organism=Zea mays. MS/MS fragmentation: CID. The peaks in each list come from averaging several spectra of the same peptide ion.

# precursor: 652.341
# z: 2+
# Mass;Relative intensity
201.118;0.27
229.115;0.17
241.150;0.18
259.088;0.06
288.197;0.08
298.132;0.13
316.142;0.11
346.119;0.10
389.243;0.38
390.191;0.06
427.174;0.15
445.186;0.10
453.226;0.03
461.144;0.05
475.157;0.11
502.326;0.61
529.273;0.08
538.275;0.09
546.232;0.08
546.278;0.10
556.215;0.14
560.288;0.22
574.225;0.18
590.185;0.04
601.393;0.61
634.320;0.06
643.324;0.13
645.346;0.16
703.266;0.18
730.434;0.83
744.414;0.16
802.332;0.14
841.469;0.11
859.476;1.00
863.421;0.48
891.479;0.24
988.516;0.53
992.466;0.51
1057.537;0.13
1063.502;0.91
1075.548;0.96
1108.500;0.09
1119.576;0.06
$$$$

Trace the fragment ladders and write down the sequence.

From precursor m/z 652.341 and charge 2+, the neutral mass comes to 1302.667 Da.

From a start of water plus a proton (19.018), the y ions read from the C-terminal end:
y2 288.197: +269.179 = a gap that could be L/I + R
y3 389.243: +101.046 = T
y4 502.326: +113.083 = L/I
y5 601.393: +99.067 = V
y6 730.434: +129.041 = E
y7 859.476: +129.042 = E
y8 988.516: +129.040 = E
y9 1075.548: +87.032 = S
From the final y ion to the whole peptide (MH+): 228.13 = a gap that could be D + L/I, or E + V

b ladder (N-terminus first), start = proton (1.007):
b2 229.115: +228.108 = a gap that could be D + L/I, or E + V, or M + P
b3 316.142: +87.027 = S
b4 445.186: +129.044 = E
b5 574.225: +129.039 = E
b6 703.266: +129.041 = E
b7 802.332: +99.066 = V

What the steps support is (228.108 Da)SEEEVLT(269.179 Da); they leave the rest open. L stands for leucine or isoleucine, which have the same mass.

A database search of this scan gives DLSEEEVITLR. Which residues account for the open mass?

Gap 228.108 -> DL (228.111)
Gap 269.179 -> LR (269.185)
Its calculated mass is 1302.667 Da, and the precursor gives 1302.667.

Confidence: 99%
Fragment matches: 201.118 -> a2; 229.115 -> b2; 259.088 -> int EE; 288.197 -> y2; 298.132 -> b3-H2O; 316.142 -> b3; 346.119 -> int SEE; 389.243 -> y3; 427.174 -> b4-H2O; 445.186 -> b4; 475.157 -> int SEEE; 502.326 -> y4; 529.273 -> y9-H2O 2+; 538.275 -> y9 2+; 546.232 -> a5; 556.215 -> b5-H2O; 574.225 -> b5; 601.393 -> y5; 643.324 -> p-H2O 2+; 703.266 -> b6; 730.434 -> y6; 802.332 -> b7; 841.469 -> y7-H2O; 859.476 -> y7; 988.516 -> y8; 1057.537 -> y9-H2O; 1075.548 -> y9